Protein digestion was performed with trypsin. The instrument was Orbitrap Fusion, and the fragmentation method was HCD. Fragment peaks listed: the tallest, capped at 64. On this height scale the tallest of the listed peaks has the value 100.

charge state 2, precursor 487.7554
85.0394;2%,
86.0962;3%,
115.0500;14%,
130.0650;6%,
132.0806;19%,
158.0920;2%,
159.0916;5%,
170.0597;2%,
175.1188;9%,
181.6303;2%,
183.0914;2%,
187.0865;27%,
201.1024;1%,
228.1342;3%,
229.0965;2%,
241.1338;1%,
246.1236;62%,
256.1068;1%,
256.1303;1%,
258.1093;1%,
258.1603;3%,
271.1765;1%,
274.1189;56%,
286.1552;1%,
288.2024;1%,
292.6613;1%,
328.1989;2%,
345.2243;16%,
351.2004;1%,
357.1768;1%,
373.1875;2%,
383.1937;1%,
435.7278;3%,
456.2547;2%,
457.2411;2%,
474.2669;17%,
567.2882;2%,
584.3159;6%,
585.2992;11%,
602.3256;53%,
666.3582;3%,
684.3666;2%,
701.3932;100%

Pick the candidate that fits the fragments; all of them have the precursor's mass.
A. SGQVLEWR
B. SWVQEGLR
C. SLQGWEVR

Answer: B

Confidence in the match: 0.99
What each peak is:
immonium L/I 86.0962
y1-NH3 158.0920
immonium W 159.0916
y1 175.1188
internal-VQ 228.1342
a2 246.1236
b2-H2O 256.1068
internal-QE 258.1093
internal-WV-CO 258.1603
y2-NH3 271.1765
b2 274.1189
internal-WV 286.1552
y2 288.2024
y5-H2O(2+) 292.6613
y3-NH3 328.1989
y3 345.2243
y6(2+) 351.2004
internal-VQE 357.1768
b3 373.1875
y7-NH3(2+) 435.7278
y4-H2O 456.2547
y4-NH3 457.2411
y4 474.2669
y5-H2O 584.3159
y5-NH3 585.2992
y5 602.3256
y6-NH3 684.3666
y6 701.3932